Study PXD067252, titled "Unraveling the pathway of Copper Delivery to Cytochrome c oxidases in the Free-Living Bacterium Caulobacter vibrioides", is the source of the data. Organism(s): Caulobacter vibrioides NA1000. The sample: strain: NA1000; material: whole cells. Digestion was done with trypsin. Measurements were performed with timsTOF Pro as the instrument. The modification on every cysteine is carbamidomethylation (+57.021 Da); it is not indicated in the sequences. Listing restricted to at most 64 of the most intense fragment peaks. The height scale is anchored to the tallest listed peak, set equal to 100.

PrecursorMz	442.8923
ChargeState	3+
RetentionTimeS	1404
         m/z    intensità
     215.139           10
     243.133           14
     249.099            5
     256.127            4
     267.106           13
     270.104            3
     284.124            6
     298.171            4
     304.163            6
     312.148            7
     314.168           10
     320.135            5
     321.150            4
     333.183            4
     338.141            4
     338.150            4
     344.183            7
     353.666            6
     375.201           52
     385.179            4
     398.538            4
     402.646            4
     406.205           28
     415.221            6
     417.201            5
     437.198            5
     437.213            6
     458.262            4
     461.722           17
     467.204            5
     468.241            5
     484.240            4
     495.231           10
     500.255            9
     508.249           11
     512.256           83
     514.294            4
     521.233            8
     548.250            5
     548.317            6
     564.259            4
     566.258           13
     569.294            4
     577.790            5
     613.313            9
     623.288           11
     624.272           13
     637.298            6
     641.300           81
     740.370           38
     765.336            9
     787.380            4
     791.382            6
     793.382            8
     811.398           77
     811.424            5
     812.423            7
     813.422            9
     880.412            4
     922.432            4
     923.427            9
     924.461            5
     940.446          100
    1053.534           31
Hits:
1. TATLEAVEHAER | confident
Chemical formula: C55H91N17O21; Theoretical neutral mass: 1325.6575 Da; Explained intensity: 78%; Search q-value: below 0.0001; Species: Caulobacter vibrioides; Precursor neutral mass: 1325.655 Da
Peaks accounted for: 304.16 [y2] | 375.20 [y3] | 512.26 [y4] | 641.30 [y5] | 321.15 [y5^2+] | 740.37 [y6] | 811.40 [y7] | 406.21 [y7^2+] | 940.45 [y8] | 1053.53 [y9] | 577.79 [y10^2+] | 613.31 [y11^2+] | 495.23 [y4-NH3] | 623.29 [y5-H2O] | 624.27 [y5-NH3] | 312.15 [y5-H2O^2+] | 793.38 [y7-H2O] | 922.43 [y8-H2O] | 923.43 [y8-NH3] | 461.72 [y8-H2O^2+] | 256.13 [b3-H2O] | 569.29 [b6-H2O] | 437.21 [p-NH3^3+] | 215.14 [int TL] | 243.13 [int LE] | 249.10 [int EH-H2O] | 267.11 [int EH] | 314.17 [int LEA] | 344.18 [int TLE] | 415.22 [int ATLE]